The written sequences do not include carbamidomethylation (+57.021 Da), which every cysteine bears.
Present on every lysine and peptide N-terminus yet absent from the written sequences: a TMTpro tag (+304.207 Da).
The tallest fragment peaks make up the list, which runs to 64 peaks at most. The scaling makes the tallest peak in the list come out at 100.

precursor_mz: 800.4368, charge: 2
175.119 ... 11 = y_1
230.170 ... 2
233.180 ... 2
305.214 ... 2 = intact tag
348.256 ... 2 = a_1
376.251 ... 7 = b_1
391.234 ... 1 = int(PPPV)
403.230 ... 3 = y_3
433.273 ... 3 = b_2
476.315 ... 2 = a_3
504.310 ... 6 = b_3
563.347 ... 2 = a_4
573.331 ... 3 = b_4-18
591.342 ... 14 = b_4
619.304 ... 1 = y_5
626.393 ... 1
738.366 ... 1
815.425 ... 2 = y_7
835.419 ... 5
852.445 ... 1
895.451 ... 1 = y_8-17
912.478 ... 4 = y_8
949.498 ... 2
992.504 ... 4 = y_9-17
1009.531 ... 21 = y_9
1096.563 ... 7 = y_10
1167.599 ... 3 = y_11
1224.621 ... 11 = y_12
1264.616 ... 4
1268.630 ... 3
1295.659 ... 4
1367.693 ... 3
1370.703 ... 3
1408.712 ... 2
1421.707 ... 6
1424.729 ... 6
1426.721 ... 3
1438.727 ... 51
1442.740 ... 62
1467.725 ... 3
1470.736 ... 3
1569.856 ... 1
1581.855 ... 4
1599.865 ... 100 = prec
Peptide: AGASPPPVSELDR
Confidence: 99%
Chemical formula: C63[13C]7H115N17[15N]2O23
Theoretical neutral mass: 1598.8589 Da
Precursor mass error: +0.1 ppm
Matched intensity: 55%
Bond coverage: 9 of 12
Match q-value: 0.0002
Protein match: Transmembrane protein 160 (Tmem160, A0ABK0LXL8)
Measured neutral mass: 1598.859 Da

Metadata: Sample from Rattus norvegicus. Experimental condition: material: hippocampus; time: aged (70 weeks old at start); tmt mix: ethanol gavage and water gavage rats; fraction: 14. Digestion of the proteins employed trypsin. Instrument of acquisition: Q Exactive HF.